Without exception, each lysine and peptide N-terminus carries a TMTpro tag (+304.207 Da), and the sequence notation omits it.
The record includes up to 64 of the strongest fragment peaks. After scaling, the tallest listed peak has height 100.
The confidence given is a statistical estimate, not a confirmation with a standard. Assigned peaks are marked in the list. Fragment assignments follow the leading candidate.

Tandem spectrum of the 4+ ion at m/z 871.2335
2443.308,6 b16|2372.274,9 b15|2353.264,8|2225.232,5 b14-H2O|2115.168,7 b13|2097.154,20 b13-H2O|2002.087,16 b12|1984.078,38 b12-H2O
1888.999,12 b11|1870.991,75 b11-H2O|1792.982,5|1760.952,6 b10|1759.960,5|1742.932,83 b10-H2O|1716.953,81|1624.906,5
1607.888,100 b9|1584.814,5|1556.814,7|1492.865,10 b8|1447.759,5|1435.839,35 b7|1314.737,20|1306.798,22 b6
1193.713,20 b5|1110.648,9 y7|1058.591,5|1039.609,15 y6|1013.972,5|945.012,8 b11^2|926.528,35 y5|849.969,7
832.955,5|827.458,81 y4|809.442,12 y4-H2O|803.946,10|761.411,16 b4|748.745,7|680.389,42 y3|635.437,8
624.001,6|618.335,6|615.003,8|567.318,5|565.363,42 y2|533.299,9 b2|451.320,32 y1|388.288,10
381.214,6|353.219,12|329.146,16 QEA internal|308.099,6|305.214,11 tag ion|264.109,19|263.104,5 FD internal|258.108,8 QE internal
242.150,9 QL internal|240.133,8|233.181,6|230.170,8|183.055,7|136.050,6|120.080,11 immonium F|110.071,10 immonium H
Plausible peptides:
- NNIDKLEGDH(ox)QLIQEALVFDNK [fairly confident]
Modified residues: oxidation on H10
Share of listed intensity explained: 74%
Backbone bonds with an ion: 18 of 21
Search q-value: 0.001
From protein: Alpha-actinin-2 (Actn2, Q9JI91)
Residues: 690-711
Neutral mass: 3480.905 Da
Order not shown by the fragments: N1-N2, I3-D4, Q14-E15

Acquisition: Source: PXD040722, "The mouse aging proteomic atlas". The sample was sourced from Mus musculus. Sample conditions: strain: C57BL/6J; genotype: wild type; mixed in run: ages 6, 15, 24 and 30 months. Digested with trypsin. Data acquired on Orbitrap Fusion Lumos.